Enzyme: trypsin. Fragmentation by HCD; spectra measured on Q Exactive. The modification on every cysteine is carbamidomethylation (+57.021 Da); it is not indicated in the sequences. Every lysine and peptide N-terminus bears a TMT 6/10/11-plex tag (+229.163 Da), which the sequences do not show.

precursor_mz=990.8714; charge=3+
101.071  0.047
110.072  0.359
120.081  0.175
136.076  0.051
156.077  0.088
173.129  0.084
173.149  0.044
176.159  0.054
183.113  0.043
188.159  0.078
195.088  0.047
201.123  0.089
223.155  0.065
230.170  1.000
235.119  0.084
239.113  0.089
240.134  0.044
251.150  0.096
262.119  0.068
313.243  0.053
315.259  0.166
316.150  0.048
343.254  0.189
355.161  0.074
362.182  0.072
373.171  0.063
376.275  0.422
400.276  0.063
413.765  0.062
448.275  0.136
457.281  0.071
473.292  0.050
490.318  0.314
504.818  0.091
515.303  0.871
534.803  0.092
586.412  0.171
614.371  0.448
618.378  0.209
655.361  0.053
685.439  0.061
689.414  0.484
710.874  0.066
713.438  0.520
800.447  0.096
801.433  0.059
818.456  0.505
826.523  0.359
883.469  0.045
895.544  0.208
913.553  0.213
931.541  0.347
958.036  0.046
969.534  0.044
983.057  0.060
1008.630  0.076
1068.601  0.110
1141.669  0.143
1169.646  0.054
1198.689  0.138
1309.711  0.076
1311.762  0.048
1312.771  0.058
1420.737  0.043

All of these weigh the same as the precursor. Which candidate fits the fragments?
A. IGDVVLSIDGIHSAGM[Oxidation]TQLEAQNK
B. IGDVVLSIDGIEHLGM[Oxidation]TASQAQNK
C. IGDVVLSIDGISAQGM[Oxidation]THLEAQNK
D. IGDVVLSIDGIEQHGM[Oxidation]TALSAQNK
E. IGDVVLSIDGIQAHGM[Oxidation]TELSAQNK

C fits best.

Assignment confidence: 99%
Marked peaks: 101.071 = immonium Q; 110.072 = immonium H; 173.129 = int LS-28; 183.113 = int LS-18; 201.123 = int LS; 223.155 = int HL-28; 230.170 = tag ion; 239.113 = int TH; 251.150 = int HL; 315.259 = a1; 316.150 = int SID; 343.254 = b1; 373.171 = int SIDG; 376.275 = y1; 400.276 = b2; 473.292 = y2-17; 490.318 = y2; 515.303 = b3; 534.803 = y7^2; 614.371 = b4; 618.378 = y3; 689.414 = y4; 713.438 = b5; 800.447 = y5-18; 801.433 = y5-17; 818.456 = y5; 826.523 = b6; 895.544 = b7-18; 913.553 = b7; 931.541 = y6; 969.534 = precursor-64^3; 1008.630 = b8-18; 1068.601 = y7; 1141.669 = b9; 1169.646 = y8; 1198.689 = b10; 1309.711 = y10-64; 1311.762 = b11; 1312.771 = b11 M+1